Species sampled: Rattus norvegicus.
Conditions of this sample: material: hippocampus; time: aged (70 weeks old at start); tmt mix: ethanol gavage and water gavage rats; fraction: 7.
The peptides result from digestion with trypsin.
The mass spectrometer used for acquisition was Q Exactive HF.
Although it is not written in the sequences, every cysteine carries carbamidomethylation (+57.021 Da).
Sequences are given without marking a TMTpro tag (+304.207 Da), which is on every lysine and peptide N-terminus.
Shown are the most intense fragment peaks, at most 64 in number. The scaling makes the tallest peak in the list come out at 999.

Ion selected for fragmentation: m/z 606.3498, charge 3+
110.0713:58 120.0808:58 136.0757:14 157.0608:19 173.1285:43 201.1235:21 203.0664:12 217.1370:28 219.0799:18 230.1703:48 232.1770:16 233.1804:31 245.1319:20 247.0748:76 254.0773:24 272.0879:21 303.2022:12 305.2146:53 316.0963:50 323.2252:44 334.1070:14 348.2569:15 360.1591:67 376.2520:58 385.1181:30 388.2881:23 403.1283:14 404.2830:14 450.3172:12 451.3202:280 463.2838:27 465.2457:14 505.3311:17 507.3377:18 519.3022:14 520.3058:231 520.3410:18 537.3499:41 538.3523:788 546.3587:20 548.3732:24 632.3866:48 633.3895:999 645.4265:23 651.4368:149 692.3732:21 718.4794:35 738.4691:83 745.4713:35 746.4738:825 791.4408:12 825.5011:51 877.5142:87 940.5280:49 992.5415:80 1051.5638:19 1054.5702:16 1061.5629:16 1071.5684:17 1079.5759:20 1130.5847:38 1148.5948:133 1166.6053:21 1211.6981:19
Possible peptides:
1. ASGIIMDSSISK (99%)
Molecular formula: C66[13C]14H139N15[15N]4O25S
Theoretical neutral mass: 1816.0261 Da
Precursor error: +0.8 ppm
Bonds covered: 11 of 11
Specificity: one end was not made by the enzyme
Residues whose order the peaks leave open: none
Peak annotations: 173.1285 [int(SI-CO)] | 201.1235 [int(SI)] | 203.0664 [int(DS)] | 217.1370 [int(IM-CO)] | 219.0799 [int(MD-CO)] | 245.1319 [int(IM)] | 247.0748 [int(MD)] | 305.2146 [whole tag] | 316.0963 [int(MDS-H2O)] | 334.1070 [int(MDS)] | 348.2569 [a1] | 360.1591 [int(IMD)] | 376.2520 [b1] | 451.3202 [y1] | 463.2838 [b2] | 520.3058 [b3] | 520.3410 [y2-H2O] | 538.3523 [y2] | 633.3895 [b4] | 651.4368 [y3] | 718.4794 [a5] | 738.4691 [y4] | 746.4738 [b5] | 825.5011 [y5] | 877.5142 [b6] | 940.5280 [y6] | 992.5415 [b7] | 1061.5629 [b8-H2O] | 1071.5684 [y7] | 1079.5759 [b8] | 1148.5948 [b9-H2O] | 1166.6053 [b9]